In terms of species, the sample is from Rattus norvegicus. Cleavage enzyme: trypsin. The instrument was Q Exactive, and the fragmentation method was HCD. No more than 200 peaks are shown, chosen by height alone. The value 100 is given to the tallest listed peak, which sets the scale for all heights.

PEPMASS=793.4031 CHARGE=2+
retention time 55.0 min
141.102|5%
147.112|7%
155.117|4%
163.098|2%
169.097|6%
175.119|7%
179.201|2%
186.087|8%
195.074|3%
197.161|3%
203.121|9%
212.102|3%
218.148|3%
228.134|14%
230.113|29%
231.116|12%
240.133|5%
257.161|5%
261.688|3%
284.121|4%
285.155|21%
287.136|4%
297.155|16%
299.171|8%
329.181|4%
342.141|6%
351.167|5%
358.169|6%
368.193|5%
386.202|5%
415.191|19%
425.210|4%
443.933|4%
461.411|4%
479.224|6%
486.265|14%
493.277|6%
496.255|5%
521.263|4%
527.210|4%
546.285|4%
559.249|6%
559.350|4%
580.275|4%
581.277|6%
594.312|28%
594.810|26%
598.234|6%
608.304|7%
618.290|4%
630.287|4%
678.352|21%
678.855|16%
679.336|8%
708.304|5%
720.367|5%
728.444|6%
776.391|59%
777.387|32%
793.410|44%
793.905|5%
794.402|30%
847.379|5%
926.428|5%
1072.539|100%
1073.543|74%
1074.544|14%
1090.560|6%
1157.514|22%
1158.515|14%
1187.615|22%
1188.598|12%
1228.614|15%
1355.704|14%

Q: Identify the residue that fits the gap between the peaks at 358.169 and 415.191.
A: Gap: 57.022 | Match: glycine (G) | Residue mass: 57.021

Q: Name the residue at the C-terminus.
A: Lysine, symbol K.

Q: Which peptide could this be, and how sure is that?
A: TQQGVPAQPADFQAK (99%)

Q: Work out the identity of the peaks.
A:
int(PA-CO): 141.102
y1: 147.112
int(PA): 169.097
int(QG): 186.087
b2-H2O: 212.102
y2: 218.148
b2: 230.113
b2 isotope: 231.116
int(PAD): 284.121
int(QGV): 285.155
int(PAQ): 297.155
y3-NH3: 329.181
b3: 358.169
int(AQPA): 368.193
b4: 415.191
y4: 493.277
b5-H2O: 496.255
int(PADFQ): 559.249
y5: 608.304
int(PADFQA): 630.287
y6: 679.336
y7: 776.391
y10: 1072.539
y10 isotope: 1073.543
y10 2nd isotope: 1074.544
y12: 1228.614